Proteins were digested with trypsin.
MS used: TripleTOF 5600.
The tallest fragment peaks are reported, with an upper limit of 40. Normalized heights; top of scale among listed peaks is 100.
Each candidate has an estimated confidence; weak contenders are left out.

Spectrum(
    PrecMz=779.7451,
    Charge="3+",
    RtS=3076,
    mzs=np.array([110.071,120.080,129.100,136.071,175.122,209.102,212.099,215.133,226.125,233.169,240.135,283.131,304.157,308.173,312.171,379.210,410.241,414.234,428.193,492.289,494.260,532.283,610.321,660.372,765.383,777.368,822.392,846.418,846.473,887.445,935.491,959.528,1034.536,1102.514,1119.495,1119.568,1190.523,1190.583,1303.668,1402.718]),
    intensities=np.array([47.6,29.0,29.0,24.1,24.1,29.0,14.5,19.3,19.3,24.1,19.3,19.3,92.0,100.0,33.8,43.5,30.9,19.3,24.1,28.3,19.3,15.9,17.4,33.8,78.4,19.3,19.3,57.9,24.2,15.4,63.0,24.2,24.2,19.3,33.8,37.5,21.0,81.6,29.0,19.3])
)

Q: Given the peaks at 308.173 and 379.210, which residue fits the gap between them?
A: A difference of 71.037 is observed; it matches alanine (A), residue mass 71.037.

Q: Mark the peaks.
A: 304.157 -> y(2) +ER; 532.283 -> y(4) +LD; 660.372 -> y(5) +K; 846.418 -> y(7) +GE; 959.528 -> y(8) +I; 1119.568 -> y(9) +C(cam); 1190.583 -> y(10) +A; 1303.668 -> y(11) +I; 1402.718 -> y(12) +V; 308.173 -> b(3) +VAH; 379.210 -> b(4) +A; 492.289 -> b(5) +L; 765.383 -> b(8) +SEG; 935.491 -> b(10) +LG; 1102.514 -> y(9)-NH3; 209.102 -> internal AH; 110.071 -> H immonium

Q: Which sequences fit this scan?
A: VAHALSEGLGVIAC(cam)IGEKLDER
Confidence: 99%

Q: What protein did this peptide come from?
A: Triosephosphate isomerase (TPI1, P00939), residues 114 to 135.

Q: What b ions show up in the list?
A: b3, b4, b5, b8 and b10.